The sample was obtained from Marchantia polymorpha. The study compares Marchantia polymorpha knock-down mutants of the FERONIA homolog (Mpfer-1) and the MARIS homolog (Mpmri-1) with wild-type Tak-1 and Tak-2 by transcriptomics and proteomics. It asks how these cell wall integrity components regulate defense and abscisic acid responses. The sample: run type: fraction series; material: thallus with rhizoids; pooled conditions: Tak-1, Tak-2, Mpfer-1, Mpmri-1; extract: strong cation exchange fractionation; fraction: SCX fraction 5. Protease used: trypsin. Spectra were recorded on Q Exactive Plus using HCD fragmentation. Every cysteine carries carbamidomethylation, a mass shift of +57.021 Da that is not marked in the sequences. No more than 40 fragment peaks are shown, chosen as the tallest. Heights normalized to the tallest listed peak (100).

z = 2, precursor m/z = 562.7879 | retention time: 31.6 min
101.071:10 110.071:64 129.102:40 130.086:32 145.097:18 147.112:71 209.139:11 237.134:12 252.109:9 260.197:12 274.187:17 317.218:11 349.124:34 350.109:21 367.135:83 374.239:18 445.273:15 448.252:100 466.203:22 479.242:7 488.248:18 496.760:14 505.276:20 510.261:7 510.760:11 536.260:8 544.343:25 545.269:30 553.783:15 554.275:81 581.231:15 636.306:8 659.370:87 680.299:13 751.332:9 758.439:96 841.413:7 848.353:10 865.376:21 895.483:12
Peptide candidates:
1. DNHVDVAGGIK, very strong
Modified residues: none | Monoisotopic mass: 1123.5622 Da | Matched intensity: 86% | Cleavages seen: 10 of 10 | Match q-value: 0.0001 | Measured neutral mass: 1123.561 Da | Residues whose order the peaks leave open: none
Interpreted peaks: y9^2 (448.252), y8 (758.439), y7 (659.370), b3 (367.135), p-NH3^2 (554.275), y1 (147.112), immonium H (110.071), y1-H2O (129.102), b3-H2O (349.124), y1-NH3 (130.086), y6 (544.343), b4 (466.203), b3-NH3 (350.109), b9 (865.376), y10^2 (505.276), y4 (374.239), y5 (445.273), p-H2O^2 (553.783), b5 (581.231), y10-NH3^2 (496.760), b6 (680.299), internal-HV (237.134), y2 (260.197), internal-HV-CO (209.139), y3 (317.218), b9-NH3 (848.353), internal-NH (252.109), b7 (751.332)